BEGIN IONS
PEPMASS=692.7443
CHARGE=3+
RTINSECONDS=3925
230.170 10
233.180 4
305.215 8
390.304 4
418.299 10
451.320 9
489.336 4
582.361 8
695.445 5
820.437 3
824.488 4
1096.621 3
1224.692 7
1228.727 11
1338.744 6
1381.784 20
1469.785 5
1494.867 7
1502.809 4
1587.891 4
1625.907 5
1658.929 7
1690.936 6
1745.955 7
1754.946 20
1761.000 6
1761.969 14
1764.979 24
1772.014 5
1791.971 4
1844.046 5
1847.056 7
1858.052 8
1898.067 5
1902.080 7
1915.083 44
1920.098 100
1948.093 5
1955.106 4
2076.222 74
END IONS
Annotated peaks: 451.320 y1, 582.361 y2, 695.445 y3, 824.488 y4, 1587.891 y8, 1658.929 y9, 418.299 b1, 489.336 b2, 820.437 b5, 1381.784 b7, 1494.867 b8, 1625.907 b9, 390.304 a1, 2076.222 p, 305.215 intact tag
Rank 1: [+304.2071]-LASDEK[+304.2071]EIMK[+304.2071] (0.99)
Molecular formula: C73[13C]21H161N15[15N]6O27S
Share of listed intensity explained: 35%
Backbone bonds with an ion: 7 of 9
Protein: Tubulointerstitial nephritis antigen-like (Tinagl1, Q9EQT5)
Order not shown by the fragments: S3-E5

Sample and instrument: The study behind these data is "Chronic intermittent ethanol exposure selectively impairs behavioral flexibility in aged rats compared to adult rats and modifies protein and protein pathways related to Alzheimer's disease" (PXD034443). Sample origin: Rattus norvegicus. Digest: trypsin. The peptides were measured on Q Exactive HF.